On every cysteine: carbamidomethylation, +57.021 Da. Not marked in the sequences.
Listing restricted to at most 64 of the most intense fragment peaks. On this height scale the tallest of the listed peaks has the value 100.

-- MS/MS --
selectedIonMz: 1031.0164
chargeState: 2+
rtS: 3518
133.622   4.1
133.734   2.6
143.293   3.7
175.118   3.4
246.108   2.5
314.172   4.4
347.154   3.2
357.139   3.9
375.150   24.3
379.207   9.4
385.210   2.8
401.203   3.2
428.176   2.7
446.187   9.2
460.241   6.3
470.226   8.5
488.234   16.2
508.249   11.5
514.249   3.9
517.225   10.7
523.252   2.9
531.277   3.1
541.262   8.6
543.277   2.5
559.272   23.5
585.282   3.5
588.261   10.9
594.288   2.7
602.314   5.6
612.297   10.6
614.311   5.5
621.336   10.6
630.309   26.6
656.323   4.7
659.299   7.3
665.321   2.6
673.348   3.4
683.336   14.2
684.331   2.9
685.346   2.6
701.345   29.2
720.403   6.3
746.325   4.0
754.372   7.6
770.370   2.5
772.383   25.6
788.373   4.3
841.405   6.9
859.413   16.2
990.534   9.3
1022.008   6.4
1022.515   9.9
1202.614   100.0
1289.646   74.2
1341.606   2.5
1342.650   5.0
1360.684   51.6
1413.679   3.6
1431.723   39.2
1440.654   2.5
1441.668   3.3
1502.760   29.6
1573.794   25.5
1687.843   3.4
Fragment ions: 175.118 is y(1) +R, 379.207 is y(3) +GF, 508.249 is y(4) +E, 621.336 is y(5) +I, 720.403 is y(6) +V, 990.534 is y(9) +GNV, 1202.614 is y(11) +PD, 1289.646 is y(12) +S, 1360.684 is y(13) +A, 1431.723 is y(14) +A, 1502.760 is y(15) +A, 1573.794 is y(16) +A, 246.108 is b(3) +SSA, 375.150 is b(4) +E, 488.234 is b(5) +I, 559.272 is b(6) +A, 630.309 is b(7) +A, 701.345 is b(8) +A, 772.383 is b(9) +A, 859.413 is b(10) +S, 357.139 is b(4)-H2O, 470.226 is b(5)-H2O, 541.262 is b(6)-H2O, 612.297 is b(7)-H2O, 683.336 is b(8)-H2O, 754.372 is b(9)-H2O, 841.405 is b(10)-H2O, 347.154 is a(4), 460.241 is a(5), 531.277 is a(6), 602.314 is a(7), 673.348 is a(8), 1022.008 is parent-H2O^2, 314.172 is AEI internal, 385.210 is AEIA internal, 401.203 is SAEI internal, 1022.515 is parent-H2O^2 M+1
Best hit: SSAEIAAAASPDGNVVIEGFR
Match confidence: 99%
Lower-ranked matches: nothing close
Modified residues: none
Monoisotopic mass: 2060.0174 Da
Mass error: +0.4 ppm
Matched intensity: 85%
Cleavages seen: 14 of 20
Protein match: Pre-mRNA-splicing factor cwf5 (cwf5, O59800)
Position in protein: 258-278
Species: Schizosaccharomyces pombe
Measured neutral mass: 2060.018 Da
Order taken from the database: S1-A3, P11-D12, G13-V15, G19-F20

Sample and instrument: Sample organism: Schizosaccharomyces pombe. Recorded for this sample: strain: h- cwf28-TAP::KanMX4; genotype: Cwf28 C-terminally TAP-tagged; material: tandem affinity purification eluate from cells; treatment: bait: Cwf28-TAP; medium: YE + 5S, 32 °C; extract: tandem affinity purification, tryptic digest. The peptides result from digestion with trypsin. Acquired on LTQ Orbitrap Elite with HCD.